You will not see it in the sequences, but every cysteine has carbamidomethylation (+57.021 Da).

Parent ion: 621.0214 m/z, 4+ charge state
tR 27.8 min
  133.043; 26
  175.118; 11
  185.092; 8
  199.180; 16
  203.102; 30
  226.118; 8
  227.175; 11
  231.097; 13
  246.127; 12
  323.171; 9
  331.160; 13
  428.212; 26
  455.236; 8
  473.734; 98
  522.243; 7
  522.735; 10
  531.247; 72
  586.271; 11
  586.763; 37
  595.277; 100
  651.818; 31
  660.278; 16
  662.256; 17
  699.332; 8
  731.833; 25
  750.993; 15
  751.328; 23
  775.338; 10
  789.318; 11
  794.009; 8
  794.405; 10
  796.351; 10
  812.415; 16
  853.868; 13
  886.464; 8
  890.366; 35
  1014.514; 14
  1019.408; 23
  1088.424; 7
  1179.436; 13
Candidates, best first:
1. TECRDIDECLQN(+0.98)GRICNNGR - secure, 98%
Chemical formula: C94H157N35O38S3 | Calculated mass: 2480.0591 Da | Mass error: -1.0 ppm | Share of listed intensity explained: 74% | Protein match: Fibrillin-1 (FBN1, P35555) | Location: 526-545 | Organism: Homo sapiens | Order not fixed by the main ion series: C3-D5, G13-G19
Assigned peaks:
133.043 → C(cam) immonium
175.118 → y1
203.102 → a2
231.097 → b2
473.734 → y8^2
522.735 → y9-17^2
531.247 → y9^2
586.763 → y10-17^2
595.277 → y10^2
651.818 → y11^2
662.256 → b5
731.833 → y12^2
750.993 → y18^3
751.328 → y18^3 13C
775.338 → b6
794.009 → y19^3
796.351 → y13^2
853.868 → y14^2
890.366 → b7
1019.408 → b8
1179.436 → b9

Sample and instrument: Taxon: Homo sapiens. Recorded for this sample: clinical group: histologically normal; time: fetal; material: testis; extract: basic reversed-phase peptide fractionation; method: basic reversed-phase fractionation, LTQ Orbitrap Elite; fraction: 06. The proteins were cleaved with trypsin. Which fragmentation method? HCD.